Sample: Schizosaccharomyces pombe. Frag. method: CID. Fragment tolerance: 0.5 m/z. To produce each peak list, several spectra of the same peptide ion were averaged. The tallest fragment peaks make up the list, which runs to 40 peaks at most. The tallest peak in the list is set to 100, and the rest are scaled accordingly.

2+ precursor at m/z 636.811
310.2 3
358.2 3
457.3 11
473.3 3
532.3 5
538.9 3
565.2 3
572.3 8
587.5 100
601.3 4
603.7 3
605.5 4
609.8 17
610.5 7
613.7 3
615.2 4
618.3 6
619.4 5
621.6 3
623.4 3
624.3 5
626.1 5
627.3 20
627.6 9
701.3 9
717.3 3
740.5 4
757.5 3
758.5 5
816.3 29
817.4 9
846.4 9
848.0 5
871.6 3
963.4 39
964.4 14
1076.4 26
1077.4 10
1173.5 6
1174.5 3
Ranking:
  VPLFDEDFYK | 99%
PTMs: none; Elemental formula: C62H85N11O18; Calculated mass: 1271.6074 Da; Intensity explained: 65%; Backbone bonds with an ion: 4 of 9; Organism: Schizosaccharomyces pombe
Annotated peaks:
y6: 816.3
y7: 963.4
y8: 1076.4
y8²⁺: 538.9
y9: 1173.5
y9²⁺: 587.5
b4 or y3: 457.3
y5 or b6: 701.3
prec-H2O²⁺: 627.6
y6 isotope: 817.4
y7 isotope: 964.4
y8 isotope: 1077.4
y9 isotope: 1174.5